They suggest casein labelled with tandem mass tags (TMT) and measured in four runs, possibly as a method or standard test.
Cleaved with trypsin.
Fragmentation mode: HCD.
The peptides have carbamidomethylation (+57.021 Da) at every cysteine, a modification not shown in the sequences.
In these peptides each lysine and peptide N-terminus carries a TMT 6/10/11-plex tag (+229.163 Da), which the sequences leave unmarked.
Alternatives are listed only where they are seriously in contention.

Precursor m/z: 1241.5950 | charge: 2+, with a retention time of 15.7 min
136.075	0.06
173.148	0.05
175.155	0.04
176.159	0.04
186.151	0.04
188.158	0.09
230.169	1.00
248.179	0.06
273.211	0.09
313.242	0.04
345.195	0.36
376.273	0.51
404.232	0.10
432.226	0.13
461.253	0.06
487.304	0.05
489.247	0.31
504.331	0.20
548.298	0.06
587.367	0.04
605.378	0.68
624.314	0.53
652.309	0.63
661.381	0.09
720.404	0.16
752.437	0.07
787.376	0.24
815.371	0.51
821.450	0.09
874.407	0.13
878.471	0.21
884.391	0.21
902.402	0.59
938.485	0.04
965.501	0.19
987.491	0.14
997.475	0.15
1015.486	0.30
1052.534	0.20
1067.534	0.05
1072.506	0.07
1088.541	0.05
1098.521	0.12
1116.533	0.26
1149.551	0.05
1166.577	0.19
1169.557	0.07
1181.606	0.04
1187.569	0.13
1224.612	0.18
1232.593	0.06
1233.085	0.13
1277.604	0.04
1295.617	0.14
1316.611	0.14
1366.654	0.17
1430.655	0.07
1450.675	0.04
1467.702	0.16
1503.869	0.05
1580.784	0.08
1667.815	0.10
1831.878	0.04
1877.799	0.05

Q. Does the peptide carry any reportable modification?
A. No, there is none to report.

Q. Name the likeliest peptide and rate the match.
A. {"DSGYYSLTAENSSGTDTQK": 0.99}

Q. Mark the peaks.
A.
* 136.075 = immonium Y
* 230.169 = cleaved tag
* 345.195 = b1
* 376.273 = y1
* 404.232 = a2
* 432.226 = b2
* 461.253 = a3
* 487.304 = y2-NH3
* 489.247 = b3
* 504.331 = y2
* 587.367 = y3-H2O
* 605.378 = y3
* 624.314 = a4
* 652.309 = b4
* 720.404 = y4
* 787.376 = a5
* 815.371 = b5
* 821.450 = y5
* 874.407 = a6
* 878.471 = y6
* 884.391 = b6-H2O
* 902.402 = b6
* 965.501 = y7
* 987.491 = a7
* 997.475 = y16(2+)
* 1015.486 = b7
* 1052.534 = y8
* 1088.541 = a8
* 1098.521 = b8-H2O
* 1116.533 = b8
* 1149.551 = y9-NH3
* 1166.577 = y9
* 1169.557 = b9-H2O
* 1187.569 = b9
* 1232.593 = precursor-H2O(2+)
* 1233.085 = precursor-NH3(2+)
* 1277.604 = y10-H2O
* 1295.617 = y10
* 1316.611 = b10
* 1366.654 = y11
* 1430.655 = b11
* 1450.675 = y12-NH3
* 1467.702 = y12
* 1580.784 = y13
* 1667.815 = y14
* 1877.799 = b16

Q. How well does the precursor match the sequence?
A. The theoretical m/z is 1241.6029, which gives an error of -6.4 ppm.

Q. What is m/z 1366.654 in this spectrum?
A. m/z 1366.654 is labelled y11, which refers to the last 11 residues (AENSSGTDTQK), charge 1+.